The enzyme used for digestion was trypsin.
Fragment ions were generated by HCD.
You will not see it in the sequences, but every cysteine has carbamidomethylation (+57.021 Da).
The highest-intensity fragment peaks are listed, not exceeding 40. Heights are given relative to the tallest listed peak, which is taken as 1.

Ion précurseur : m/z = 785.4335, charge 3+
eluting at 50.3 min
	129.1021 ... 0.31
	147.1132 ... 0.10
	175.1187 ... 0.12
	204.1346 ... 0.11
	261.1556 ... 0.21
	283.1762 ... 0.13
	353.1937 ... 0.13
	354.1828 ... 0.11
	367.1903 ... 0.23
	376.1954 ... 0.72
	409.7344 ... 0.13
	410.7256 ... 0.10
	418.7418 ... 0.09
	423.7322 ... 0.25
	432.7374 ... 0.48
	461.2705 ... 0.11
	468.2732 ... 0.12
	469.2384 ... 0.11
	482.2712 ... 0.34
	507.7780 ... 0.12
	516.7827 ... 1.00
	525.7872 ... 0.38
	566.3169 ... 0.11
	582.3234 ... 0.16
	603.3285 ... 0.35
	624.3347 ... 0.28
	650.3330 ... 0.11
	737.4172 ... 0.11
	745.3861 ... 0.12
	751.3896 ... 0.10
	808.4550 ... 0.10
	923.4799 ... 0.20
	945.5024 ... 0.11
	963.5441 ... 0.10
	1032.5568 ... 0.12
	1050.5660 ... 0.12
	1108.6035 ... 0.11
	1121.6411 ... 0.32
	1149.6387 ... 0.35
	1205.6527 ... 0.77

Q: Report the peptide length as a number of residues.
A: 22 residues.

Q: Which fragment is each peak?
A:
ion	m/z
y1	147.1132
y2	204.1346
y3	261.1556
y5	461.2705
y6	624.3347
y7	737.4172
y8	808.4550
y9	923.4799
y11	1108.6035
y12	1205.6527
y12++	603.3285
b5	650.3330
b6	751.3896
b6++	376.1954
b7++	432.7374
b8	963.5441
b8++	482.2712
b9	1050.5660
b9++	525.7872
b10	1149.6387
y1-H2O	129.1021
b6-H2O++	367.1903
b7-H2O++	423.7322
b9-H2O	1032.5568
b9-H2O++	516.7827
b10-H2O++	566.3169
a10	1121.6411
internal PGK	283.1762
internal PGKDA	469.2384
internal PGKDAI	582.3234

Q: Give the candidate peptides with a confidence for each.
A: DRLQHTLVSVPGKDAIYSLGGK - 99%

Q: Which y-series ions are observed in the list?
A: y1, y2, y3, y5, y6, y7, y8, y9, y11 and y12.